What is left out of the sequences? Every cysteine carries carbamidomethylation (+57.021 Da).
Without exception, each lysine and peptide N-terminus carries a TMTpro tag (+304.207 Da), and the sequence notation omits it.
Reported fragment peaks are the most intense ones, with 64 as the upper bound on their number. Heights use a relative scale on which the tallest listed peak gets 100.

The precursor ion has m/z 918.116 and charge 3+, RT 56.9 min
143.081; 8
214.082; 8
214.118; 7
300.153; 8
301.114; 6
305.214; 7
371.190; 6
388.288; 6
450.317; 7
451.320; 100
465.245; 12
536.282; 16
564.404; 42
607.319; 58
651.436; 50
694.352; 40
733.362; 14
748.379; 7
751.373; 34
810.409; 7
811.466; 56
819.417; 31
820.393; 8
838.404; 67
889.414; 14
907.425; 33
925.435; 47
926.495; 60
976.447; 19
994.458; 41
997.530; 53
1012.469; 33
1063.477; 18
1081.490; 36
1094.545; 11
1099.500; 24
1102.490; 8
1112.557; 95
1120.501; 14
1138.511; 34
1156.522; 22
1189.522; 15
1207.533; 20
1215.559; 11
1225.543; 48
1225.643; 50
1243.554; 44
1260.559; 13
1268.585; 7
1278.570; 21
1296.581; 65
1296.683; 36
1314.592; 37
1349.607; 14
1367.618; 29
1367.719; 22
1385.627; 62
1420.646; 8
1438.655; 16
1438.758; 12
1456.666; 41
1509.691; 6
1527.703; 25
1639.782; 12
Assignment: CAASGSSSSGSAAAALDADCSLK (firm, 99%)
Mods: only the fixed ones; Elemental formula: C98[13C]14H188N28[15N]4O43S2; Cleavages seen: 22 of 22
Fragment matches:
y1 451.320
y2 564.404
y3 651.436
y4 811.466
y5 926.495
y6 997.530
y7 1112.557
y8 1225.643
y9 1296.683
y10 1367.719
y11 1438.758
b1 465.245
b2 536.282
b3 607.319
b4 694.352
b5 751.373
b6 838.404
b7 925.435
b8 1012.469
b9 1099.500
b10 1156.522
b11 1243.554
b12 1314.592
b13 1385.627
b14 1456.666
b15 1527.703
y7-H2O 1094.545
b5-H2O 733.362
b6-H2O 820.393
b7-H2O 907.425
b8-H2O 994.458
b9-H2O 1081.490
b10-H2O 1138.511
b11-H2O 1225.543
b12-H2O 1296.581
b13-H2O 1367.618
b14-H2O 1438.655
b15-H2O 1509.691
a6 810.409
a11 1215.559
int AA 143.081
int AAA 214.118
int ALD 300.153
int AALD 371.190
whole tag 305.214

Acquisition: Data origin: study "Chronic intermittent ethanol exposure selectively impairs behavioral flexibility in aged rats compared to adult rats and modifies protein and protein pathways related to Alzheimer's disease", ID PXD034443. The sample comes from Rattus norvegicus. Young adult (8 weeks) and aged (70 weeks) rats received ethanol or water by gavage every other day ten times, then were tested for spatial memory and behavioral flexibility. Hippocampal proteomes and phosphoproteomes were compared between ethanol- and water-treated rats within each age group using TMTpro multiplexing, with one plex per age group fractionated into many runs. Recorded for this sample: material: hippocampus; time: aged (70 weeks old at start); tmt mix: ethanol gavage and water gavage rats; fraction: 20. Peptides were produced with trypsin as the protease. Source instrument: Q Exactive HF.